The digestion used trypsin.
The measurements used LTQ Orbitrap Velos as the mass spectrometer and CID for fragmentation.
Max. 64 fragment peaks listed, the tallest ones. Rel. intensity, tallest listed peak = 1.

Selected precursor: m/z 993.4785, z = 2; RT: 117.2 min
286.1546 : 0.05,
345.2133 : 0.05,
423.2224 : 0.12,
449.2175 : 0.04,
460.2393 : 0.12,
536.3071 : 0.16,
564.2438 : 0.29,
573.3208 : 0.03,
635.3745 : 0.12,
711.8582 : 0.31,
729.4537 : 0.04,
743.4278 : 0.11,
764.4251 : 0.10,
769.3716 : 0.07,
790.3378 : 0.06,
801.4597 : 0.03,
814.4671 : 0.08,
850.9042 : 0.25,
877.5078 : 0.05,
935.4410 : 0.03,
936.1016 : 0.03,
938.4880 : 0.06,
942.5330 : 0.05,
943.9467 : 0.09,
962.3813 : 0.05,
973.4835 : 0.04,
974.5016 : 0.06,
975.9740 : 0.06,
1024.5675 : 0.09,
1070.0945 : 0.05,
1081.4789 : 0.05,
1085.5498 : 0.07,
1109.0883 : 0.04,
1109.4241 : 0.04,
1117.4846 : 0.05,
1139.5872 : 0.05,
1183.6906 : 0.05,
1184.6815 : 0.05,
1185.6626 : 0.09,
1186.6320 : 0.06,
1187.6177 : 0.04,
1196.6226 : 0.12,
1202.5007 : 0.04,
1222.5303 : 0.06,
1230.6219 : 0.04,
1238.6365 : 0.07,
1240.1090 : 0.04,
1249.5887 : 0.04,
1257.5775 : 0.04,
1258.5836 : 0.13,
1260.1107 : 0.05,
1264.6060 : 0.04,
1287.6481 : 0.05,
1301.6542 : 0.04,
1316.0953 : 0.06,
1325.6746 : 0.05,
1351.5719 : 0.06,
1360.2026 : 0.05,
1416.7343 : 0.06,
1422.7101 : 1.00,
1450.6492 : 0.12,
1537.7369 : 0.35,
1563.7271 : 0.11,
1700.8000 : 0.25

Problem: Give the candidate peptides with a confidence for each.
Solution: VWYDPEGDFLEVLFEK
Estimated confidence: almost certain, 99%

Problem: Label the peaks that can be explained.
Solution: 286.1546 [b2], 423.2224 [y3], 449.2175 [b3], 536.3071 [y4], 564.2438 [b4], 635.3745 [y5], 711.8582 [y12++], 769.3716 [y13++], 790.3378 [b6], 850.9042 [y14++], 877.5078 [y7], 943.9467 [y15++], 962.3813 [b8], 1024.5675 [y8], 1139.5872 [y9], 1196.6226 [y10], 1222.5303 [b10], 1351.5719 [b11], 1422.7101 [y12], 1450.6492 [b12], 1537.7369 [y13], 1563.7271 [b13], 1700.8000 [y14]

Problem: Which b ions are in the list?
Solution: b2, b3, b4, b6, b8, b10, b11, b12 and b13.

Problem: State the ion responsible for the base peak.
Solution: m/z 1422.7101, ion y12, the last 12 residues (PEGDFLEVLFEK), charge 1+.

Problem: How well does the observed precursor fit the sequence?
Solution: By calculation the m/z is 993.4802, which means an error of -1.7 ppm.